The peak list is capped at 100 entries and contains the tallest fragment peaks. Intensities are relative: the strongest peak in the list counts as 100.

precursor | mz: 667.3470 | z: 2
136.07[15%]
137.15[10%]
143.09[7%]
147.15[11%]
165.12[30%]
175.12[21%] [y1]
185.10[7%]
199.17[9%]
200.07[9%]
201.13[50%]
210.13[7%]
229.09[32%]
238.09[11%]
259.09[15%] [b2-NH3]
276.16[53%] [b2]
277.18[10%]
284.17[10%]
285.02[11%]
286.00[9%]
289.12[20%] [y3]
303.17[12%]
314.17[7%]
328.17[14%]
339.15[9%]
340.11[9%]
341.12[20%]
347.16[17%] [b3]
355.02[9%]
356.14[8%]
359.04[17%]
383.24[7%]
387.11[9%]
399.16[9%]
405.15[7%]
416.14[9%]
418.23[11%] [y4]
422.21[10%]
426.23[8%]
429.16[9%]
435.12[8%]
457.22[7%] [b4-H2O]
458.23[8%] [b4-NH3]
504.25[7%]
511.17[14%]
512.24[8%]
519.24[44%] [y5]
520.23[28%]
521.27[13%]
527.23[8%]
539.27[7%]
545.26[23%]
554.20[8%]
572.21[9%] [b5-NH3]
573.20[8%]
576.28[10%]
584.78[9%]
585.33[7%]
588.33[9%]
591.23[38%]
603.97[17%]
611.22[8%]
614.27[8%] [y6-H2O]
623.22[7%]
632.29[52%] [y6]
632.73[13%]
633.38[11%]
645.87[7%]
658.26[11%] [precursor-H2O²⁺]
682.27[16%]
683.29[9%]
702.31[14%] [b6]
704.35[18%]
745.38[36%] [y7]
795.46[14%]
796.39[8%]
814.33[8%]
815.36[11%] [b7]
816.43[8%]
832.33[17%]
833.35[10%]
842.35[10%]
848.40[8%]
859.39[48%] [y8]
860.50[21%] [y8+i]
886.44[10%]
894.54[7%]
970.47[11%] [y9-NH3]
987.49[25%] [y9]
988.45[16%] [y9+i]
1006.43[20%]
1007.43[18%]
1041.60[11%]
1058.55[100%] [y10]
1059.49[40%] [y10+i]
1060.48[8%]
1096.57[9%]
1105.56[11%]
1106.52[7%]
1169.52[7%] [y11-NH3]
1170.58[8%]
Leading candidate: FQAQNLITEGGR
Posterior probability: 0.99
PTMs: none
Molecular formula: C57H92N18O19
Calculated monoisotopic mass: 1332.6786 Da
Share of listed intensity explained: 40%
Cleavages seen: 9 of 11
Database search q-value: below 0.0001
Protein match: Phosphoribosylamine--glycine ligase (purD, Q115R3)
Protein positions: 369-380
Measured neutral mass: 1332.679 Da

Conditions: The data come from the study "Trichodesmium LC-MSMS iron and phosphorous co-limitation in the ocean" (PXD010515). The sample derives from Trichodesmium erythraeum IMS101. Recorded for this sample: strain: IMS101. Peptides were produced with trypsin as the protease. These spectra were measured on Orbitrap Fusion. The fragment scans are low resolution (about ±0.5 m/z).